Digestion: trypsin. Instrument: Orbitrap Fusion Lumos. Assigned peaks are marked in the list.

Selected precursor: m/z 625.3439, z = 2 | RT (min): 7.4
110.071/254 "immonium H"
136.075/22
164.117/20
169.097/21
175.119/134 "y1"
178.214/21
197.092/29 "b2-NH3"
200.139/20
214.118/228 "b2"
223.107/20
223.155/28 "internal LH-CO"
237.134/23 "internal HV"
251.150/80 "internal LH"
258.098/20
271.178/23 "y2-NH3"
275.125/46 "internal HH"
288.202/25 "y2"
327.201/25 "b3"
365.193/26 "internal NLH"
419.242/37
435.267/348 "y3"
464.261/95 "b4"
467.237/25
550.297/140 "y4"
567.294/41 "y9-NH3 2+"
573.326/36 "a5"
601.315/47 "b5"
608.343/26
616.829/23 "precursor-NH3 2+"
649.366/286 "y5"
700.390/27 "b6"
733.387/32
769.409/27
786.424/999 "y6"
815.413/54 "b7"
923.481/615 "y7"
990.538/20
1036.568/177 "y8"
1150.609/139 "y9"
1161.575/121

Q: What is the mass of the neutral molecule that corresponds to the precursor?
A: 1248.673 Da, which is the difference m/z − 1.00728 multiplied by 2.

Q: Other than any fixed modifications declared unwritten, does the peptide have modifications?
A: No modifications to list.

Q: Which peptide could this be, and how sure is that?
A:
- VNLHHVDFLR - 99%